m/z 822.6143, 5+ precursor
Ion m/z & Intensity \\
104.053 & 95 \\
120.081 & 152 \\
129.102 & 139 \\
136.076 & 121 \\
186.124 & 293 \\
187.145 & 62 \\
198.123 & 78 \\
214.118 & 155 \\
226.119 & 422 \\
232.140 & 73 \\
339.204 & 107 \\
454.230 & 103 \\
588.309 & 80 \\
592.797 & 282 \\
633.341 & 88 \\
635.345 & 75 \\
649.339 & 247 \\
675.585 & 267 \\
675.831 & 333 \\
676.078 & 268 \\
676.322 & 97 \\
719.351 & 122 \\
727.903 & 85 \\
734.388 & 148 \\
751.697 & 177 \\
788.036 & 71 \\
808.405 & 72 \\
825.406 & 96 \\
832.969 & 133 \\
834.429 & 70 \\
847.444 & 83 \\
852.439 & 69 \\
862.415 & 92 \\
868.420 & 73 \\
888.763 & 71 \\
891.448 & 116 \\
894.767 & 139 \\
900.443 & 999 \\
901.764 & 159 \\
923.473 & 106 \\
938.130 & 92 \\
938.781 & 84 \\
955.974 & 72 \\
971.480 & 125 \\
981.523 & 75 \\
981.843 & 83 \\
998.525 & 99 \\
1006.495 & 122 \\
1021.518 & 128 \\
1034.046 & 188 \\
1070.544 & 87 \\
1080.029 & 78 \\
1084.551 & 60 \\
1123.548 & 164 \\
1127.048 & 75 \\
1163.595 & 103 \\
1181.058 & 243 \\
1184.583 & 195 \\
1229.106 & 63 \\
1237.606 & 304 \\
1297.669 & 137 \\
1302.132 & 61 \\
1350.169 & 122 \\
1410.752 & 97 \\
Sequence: NVYPHQIAFNLLPQIDSFTENGYTKEELKMLNEGR
How sure: confident
Lower-ranked matches: nothing close
Mods: none | Molecular formula: C184H282N48O57S | Theoretical neutral mass: 4108.0364 Da | Precursor error: -0.3 ppm | Intensity explained: 61% | Cleavages seen: 19 of 34 | Precursor neutral mass: 4108.035 Da
Fragment ions: 104.053 immonium M, 120.081 immonium F, 136.076 immonium Y, 186.124 a2, 198.123 PQ-CO internal, 214.118 b2, 226.119 PQ internal, 232.140 y2, 339.204 LPQ internal, 454.230 PQID internal, 588.309 y5, 592.797 b10 2+, 649.339 b11 2+, 719.351 y6, 825.406 y21 3+, 834.429 y14 2+, 847.444 y7, 852.439 b7, 891.448 y15 2+, 900.443 y23 3+, 923.473 b8, 938.130 y24 3+, 955.974 y16 2+, 1006.495 y17 2+, 1070.544 b9, 1080.029 y18 2+, 1123.548 y19 2+, 1181.058 y20 2+, 1184.583 b10, 1229.106 y21-NH3 2+, 1237.606 y21 2+, 1297.669 b11, 1350.169 y23 2+, 1410.752 b12

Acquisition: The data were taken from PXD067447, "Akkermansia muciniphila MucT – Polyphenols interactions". Sample from Akkermansia muciniphila ATCC BAA-835. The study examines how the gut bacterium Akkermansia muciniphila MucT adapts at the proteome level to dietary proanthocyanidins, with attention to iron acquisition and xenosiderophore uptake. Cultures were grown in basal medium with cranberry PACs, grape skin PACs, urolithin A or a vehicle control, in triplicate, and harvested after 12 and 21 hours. Recorded for this sample: strain: MucT (ATCC BAA-835); material: cells; medium: basal medium; treatment: vehicle control; time: 21 h. Digestion was done with trypsin. Mass spectrometer: Orbitrap Exploris 480. Fragmentation method: HCD.